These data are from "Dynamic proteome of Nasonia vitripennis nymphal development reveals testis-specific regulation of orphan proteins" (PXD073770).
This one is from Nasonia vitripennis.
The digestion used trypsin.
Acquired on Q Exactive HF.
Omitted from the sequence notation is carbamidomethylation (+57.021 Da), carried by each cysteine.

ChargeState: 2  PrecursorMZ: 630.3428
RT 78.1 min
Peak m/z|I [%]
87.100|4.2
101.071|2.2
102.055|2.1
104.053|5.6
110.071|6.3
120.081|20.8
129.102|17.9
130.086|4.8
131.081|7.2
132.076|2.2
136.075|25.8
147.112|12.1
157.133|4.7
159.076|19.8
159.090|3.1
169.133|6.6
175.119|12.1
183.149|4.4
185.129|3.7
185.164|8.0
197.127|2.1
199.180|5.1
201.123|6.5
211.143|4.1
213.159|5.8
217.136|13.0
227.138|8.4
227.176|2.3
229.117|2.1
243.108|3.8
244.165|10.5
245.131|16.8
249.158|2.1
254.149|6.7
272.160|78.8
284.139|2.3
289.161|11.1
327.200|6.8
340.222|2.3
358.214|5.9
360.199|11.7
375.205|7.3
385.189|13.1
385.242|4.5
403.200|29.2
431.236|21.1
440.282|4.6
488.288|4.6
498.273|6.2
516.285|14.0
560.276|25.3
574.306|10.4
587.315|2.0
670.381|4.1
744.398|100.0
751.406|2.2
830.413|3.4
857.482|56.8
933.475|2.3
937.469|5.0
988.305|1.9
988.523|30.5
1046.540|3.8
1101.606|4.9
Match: SALMILAEAAGGR, probability 99%
Modified residues: none; Cleavages seen: 9 of 12; Protein match: Serpin domain-containing protein (A0A7M7H4H3); Location: 481-493; Species: Nasonia vitripennis; Measured neutral mass: 1258.671 Da; Stretches of unproven order: S1-A2, L6-A7
Fragment matches: 102.055: Imm-E, 104.053: Imm-M, 131.081: a2, 157.133: internal-AL-CO, 159.076: b2, 175.119: y1, 185.129: internal-AL, 199.180: internal-IL-CO, 217.136: internal-LM-CO, 227.176: internal-IL, 244.165: a3, 245.131: internal-LM, 254.149: b3-H2O, 272.160: b3, 289.161: y3, 358.214: internal-LMI, 360.199: y4, 375.205: a4, 385.189: b4-H2O, 403.200: b4, 431.236: y5, 488.288: a5, 498.273: b5-H2O, 516.285: b5, 560.276: y6, 744.398: y8, 857.482: y9, 988.523: y10, 1101.606: y11